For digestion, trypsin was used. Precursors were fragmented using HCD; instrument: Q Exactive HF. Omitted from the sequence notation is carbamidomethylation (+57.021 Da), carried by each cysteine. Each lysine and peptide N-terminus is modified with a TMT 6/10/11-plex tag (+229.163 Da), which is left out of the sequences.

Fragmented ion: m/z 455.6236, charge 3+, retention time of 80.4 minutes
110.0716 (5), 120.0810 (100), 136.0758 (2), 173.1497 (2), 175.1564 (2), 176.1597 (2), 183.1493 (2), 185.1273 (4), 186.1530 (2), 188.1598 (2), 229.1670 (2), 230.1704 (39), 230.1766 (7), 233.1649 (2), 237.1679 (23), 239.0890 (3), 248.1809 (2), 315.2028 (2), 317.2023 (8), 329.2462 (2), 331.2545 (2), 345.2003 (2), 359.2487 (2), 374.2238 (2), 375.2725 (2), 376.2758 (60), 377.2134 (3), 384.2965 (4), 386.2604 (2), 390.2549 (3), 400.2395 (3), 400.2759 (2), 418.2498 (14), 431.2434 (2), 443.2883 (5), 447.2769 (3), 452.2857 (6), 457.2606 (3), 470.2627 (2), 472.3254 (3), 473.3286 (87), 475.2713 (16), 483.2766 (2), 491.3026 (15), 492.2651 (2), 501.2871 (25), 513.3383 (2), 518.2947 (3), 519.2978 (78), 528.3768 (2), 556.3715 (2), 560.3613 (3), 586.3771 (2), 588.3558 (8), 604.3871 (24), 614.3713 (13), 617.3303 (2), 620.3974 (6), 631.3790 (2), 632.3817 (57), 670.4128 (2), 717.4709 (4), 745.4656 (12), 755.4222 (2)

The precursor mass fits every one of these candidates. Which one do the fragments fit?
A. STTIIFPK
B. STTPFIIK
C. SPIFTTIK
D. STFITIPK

(A)

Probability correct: 0.99
Explained peaks:
376.2758: y1 +K
473.3286: y2 +P
237.1679: y2(2+)
620.3974: y3 +F
317.2023: b1 +S
418.2498: b2 +T
519.2978: b3 +T
632.3817: b4 +I
745.4656: b5 +I
359.2487: y1-17
400.2395: b2-18
501.2871: b3-18
614.3713: b4-18
390.2549: a2
491.3026: a3
604.3871: a4
717.4709: a5
120.0810: imm(F)
230.1704: cleaved tag